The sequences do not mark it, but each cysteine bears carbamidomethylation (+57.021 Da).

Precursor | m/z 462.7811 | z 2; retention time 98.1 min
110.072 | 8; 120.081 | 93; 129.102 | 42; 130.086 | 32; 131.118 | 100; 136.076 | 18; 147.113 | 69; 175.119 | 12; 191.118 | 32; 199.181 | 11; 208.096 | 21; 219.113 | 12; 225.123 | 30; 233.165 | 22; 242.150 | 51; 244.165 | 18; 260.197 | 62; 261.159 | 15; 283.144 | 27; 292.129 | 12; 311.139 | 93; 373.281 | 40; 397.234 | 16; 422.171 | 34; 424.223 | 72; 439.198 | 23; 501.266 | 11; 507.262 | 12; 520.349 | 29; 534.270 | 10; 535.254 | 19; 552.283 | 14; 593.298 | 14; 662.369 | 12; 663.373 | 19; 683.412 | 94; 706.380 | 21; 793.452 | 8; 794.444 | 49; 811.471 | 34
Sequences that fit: {"LQYFLIK": "98%"}
Calculated mass: 923.5480 Da; Error: -0.4 ppm; Explained intensity: 73%; Bond coverage: 6 of 6; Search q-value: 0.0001; Stretches of unproven order: none
Identified fragments:
- Imm-F, 120.081
- y1-H2O, 129.102
- y1-NH3, 130.086
- Imm-Y, 136.076
- y1, 147.113
- b2-NH3, 225.123
- int(FL-CO), 233.165
- b2, 242.150
- y2, 260.197
- int(FL), 261.159
- int(YF-CO), 283.144
- int(QY), 292.129
- int(YF), 311.139
- y3, 373.281
- int(YFL), 424.223
- int(QYF), 439.198
- y4, 520.349
- b4-H2O, 534.270
- b4-NH3, 535.254
- b4, 552.283
- y5, 683.412
- y6-NH3, 794.444
- y6, 811.471

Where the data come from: Organism(s): Mus musculus. Conditions of this sample: genotype: wild type; material: kidney; extract: integral membrane fraction (carbonate-extracted); time: adult. The sample was digested using trypsin.